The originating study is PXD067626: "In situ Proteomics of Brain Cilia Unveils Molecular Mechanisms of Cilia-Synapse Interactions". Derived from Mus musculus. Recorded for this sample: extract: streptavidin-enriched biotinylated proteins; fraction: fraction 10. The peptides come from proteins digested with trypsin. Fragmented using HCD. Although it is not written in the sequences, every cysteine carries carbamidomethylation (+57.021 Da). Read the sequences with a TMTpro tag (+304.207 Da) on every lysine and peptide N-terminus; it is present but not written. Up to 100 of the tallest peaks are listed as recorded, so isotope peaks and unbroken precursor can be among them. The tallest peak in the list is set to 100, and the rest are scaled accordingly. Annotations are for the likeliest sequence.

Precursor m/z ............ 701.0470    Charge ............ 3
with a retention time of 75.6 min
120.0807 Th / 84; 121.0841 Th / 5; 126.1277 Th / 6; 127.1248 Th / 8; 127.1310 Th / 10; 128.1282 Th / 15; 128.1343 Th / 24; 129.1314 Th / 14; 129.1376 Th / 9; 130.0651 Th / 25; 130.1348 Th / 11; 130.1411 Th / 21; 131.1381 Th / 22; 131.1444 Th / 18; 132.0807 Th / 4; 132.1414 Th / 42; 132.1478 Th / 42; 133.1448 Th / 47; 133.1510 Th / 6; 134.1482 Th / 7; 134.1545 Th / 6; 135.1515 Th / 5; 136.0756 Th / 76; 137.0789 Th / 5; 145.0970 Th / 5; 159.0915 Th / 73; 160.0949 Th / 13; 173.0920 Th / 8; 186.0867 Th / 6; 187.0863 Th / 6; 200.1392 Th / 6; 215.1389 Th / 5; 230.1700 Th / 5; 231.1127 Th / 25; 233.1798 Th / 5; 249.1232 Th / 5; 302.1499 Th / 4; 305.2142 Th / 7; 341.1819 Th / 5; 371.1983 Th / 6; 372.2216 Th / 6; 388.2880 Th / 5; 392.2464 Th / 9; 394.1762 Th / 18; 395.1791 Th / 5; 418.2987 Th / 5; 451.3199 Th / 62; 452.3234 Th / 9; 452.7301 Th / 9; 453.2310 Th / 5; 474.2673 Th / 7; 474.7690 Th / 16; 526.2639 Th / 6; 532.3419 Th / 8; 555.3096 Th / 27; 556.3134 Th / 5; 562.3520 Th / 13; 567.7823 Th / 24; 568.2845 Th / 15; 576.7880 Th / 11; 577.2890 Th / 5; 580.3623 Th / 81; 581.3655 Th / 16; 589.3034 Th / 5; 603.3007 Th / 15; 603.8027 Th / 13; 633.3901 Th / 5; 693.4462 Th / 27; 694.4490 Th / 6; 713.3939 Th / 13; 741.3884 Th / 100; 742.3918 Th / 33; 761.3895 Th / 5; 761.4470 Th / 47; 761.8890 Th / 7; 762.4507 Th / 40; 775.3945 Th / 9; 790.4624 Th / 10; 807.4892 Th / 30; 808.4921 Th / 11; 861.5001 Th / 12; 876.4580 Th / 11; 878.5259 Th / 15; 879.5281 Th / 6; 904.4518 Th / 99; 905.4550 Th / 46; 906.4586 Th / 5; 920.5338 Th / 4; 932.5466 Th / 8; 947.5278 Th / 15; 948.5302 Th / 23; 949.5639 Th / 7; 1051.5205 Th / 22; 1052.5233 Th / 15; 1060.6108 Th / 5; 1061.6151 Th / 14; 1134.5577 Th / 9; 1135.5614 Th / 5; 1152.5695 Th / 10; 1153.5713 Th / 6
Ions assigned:
120.0807 immonium F
121.0841 immonium F 13C
126.1277 reporter ion
127.1248 reporter ion
127.1310 reporter ion
128.1282 reporter ion
128.1343 reporter ion
129.1314 reporter ion
129.1376 reporter ion
130.1348 reporter ion
130.1411 reporter ion
131.1381 reporter ion
131.1444 reporter ion
132.1414 reporter ion
132.1478 reporter ion
133.1448 reporter ion
133.1510 reporter ion
134.1482 reporter ion
134.1545 reporter ion
135.1515 reporter ion
136.0756 immonium Y
137.0789 immonium Y 13C
145.0970 int TA-CO
159.0915 immonium W
160.0949 immonium W 13C
173.0920 int TA
186.0867 int AN
231.1127 int FT-H2O
249.1232 int FT
305.2142 whole tag
392.2464 b_1
451.3199 y_1
452.3234 y_1 13C
555.3096 b_2
556.3134 b_2 13C
562.3520 y_2-H2O
580.3623 y_2
581.3655 y_2 13C
693.4462 y_3
694.4490 y_3 13C
713.3939 a_3
741.3884 b_3
742.3918 b_3 13C
790.4624 y_4-NH3
807.4892 y_4
808.4921 y_4 13C
861.5001 y_5-NH3
876.4580 a_4
878.5259 y_5
879.5281 y_5 13C
904.4518 b_4
905.4550 b_4 13C
906.4586 b_4 13C2
949.5639 y_6
1051.5205 b_5
1052.5233 b_5 13C
1134.5577 b_6-H2O
1135.5614 b_6-H2O 13C
1152.5695 b_6
1153.5713 b_6 13C
Best candidate: SYWYFTAANLEK - 0.99
Mods: only the fixed ones; Chemical formula: C88[13C]14H147N17[15N]4O26; Theoretical neutral mass: 2100.1177 Da; Error: +0.7 ppm; Share of listed intensity explained: 76%; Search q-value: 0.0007; Protein: Small G protein signaling modulator 1 (Sgsm1, Q8BPQ7); Protein's organism: Mus musculus; Precursor neutral mass: 2100.119 Da